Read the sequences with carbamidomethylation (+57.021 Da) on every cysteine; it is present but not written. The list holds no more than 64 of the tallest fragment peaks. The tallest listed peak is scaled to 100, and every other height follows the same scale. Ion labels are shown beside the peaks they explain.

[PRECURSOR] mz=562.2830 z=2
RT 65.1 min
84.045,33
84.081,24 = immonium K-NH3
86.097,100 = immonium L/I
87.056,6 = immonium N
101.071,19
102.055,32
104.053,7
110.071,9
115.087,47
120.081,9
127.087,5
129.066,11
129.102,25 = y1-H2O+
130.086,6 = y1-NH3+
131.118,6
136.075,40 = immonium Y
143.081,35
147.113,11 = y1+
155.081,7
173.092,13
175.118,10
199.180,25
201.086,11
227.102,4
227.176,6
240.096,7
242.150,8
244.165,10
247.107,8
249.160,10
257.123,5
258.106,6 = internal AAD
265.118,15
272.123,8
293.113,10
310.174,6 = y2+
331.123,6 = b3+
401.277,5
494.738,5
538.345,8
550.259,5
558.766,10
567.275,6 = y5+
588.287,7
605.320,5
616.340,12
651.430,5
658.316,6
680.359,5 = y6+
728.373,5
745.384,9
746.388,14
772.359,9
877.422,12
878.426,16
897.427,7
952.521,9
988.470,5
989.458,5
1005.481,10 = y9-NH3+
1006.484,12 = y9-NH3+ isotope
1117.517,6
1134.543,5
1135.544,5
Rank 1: TNDLLAADYK [almost certain]
Chemical formula: C49H78N12O18
Precursor mass error: -3.8 ppm
Share of listed intensity explained: 32%
Bonds covered: 5 of 9
Species: Mytilus edulis
Order not shown by the fragments: T1-D3, A6-D8

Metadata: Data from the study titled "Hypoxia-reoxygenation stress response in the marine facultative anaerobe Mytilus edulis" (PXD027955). Derived from Mytilus edulis. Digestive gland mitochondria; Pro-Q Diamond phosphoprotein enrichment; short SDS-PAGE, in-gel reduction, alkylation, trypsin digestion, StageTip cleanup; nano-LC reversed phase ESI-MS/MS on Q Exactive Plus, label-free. Conditions of this sample: material: digestive gland mitochondria; extract: phosphoprotein enrichment; treatment: hypoxia-reoxygenation (10 min anoxia, 15 min reoxygenation). The digest was prepared with trypsin.